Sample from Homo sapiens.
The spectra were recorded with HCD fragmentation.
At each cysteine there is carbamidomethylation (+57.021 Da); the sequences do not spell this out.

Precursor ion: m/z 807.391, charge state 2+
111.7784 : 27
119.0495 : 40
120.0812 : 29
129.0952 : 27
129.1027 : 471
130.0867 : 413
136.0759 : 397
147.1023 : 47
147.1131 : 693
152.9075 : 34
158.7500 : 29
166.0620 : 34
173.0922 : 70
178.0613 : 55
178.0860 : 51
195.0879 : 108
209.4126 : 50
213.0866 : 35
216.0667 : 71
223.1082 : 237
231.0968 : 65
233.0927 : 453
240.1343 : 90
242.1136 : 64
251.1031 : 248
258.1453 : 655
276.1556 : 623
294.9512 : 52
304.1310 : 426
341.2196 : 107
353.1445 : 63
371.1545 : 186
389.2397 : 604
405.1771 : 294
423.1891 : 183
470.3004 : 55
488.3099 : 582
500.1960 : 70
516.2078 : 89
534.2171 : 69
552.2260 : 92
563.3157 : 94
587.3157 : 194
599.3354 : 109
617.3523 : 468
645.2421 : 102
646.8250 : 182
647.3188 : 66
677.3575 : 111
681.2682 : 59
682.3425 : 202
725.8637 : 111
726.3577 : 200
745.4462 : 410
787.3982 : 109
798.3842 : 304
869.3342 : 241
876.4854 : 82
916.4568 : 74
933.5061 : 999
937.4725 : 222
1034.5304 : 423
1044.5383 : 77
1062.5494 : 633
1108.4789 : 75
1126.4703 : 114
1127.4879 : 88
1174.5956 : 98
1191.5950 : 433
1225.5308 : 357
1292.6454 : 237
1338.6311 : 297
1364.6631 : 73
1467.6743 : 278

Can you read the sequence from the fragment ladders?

Precursor at m/z 807.391 and 2+, hence neutral mass 1612.767 Da.

The y series goes from the C-terminus, and its starting value is water plus a proton (19.018):
y1 147.1131: +128.0953 = K
y2 276.1556: +129.0425 = E
y3 389.2397: +113.0841 = L/I
y4 488.3099: +99.0702 = V
y5 617.3523: +129.0424 = E
y6 745.4462: +128.0939 = K
y7 876.4854: +131.0392 = M
y8 933.5061: +57.0207 = G
y9 1062.5494: +129.0433 = E
y10 1191.5950: +129.0456 = E
y11 1292.6454: +101.0504 = T
Interval from the last y ion to the full peptide (MH+): 321.13 = an open gap

b ions in order from the N-terminus, measured from a proton (1.007):
b2 251.1031: +250.0958 = tentatively S + Y, order unknown
b4 423.1891: +172.0860 = tentatively A + T, order unknown
b5 552.2260: +129.0369 = E
b6 681.2682: +129.0422 = E
b8 869.3342: +188.0660 = tentatively G + M, or S + T, order unknown
b10 1126.4703: +257.1361 = tentatively A + W, or E + K, or R + T, order unknown
b11 1225.5308: +99.0605 = V
b12 1338.6311: +113.1003 = L/I
b13 1467.6743: +129.0432 = E
Last b ion to whole peptide (MH+, less water): 128.09 = K

Between the cleavages of b 251.1031 and y 1292.6454, by the precursor mass: 71.03 = A

These steps get as far as [250.0958]ATEEGMKEVLEK, leaving the gaps open. Any L could be I.

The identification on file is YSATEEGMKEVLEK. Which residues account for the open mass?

250.0958 Da is YS, whose residues add up to 250.095.
Total: 1612.765 Da calculated, 1612.767 Da from the precursor.

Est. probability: 99%
What each peak is: y1 = 147.1131 | y2 = 276.1556 | y3 = 389.2397 | y4 = 488.3099 | y5 = 617.3523 | y6 = 745.4462 | y7 = 876.4854 | y8 = 933.5061 | y9 = 1062.5494 | y10 = 1191.5950 | y11 = 1292.6454 | y11(2+) = 646.8250 | y12(2+) = 682.3425 | y13(2+) = 725.8637 | b2 = 251.1031 | b4 = 423.1891 | b5 = 552.2260 | b6 = 681.2682 | b8 = 869.3342 | b10 = 1126.4703 | b11 = 1225.5308 | b12 = 1338.6311 | b13 = 1467.6743 | y1-18 = 129.1027 | y1-17 = 130.0867 | y2-18 = 258.1453 | y4-18 = 470.3004 | y5-18 = 599.3354 | y9-18 = 1044.5383 | b2-18 = 233.0927 | b3-18 = 304.1310 | b4-18 = 405.1771 | b5-18 = 534.2171 | a2 = 223.1082 | precursor-18(2+) = 798.3842 | internal-AT = 173.0922 | internal-TE-18 = 213.0866 | internal-TE = 231.0968 | Imm-Y = 136.0759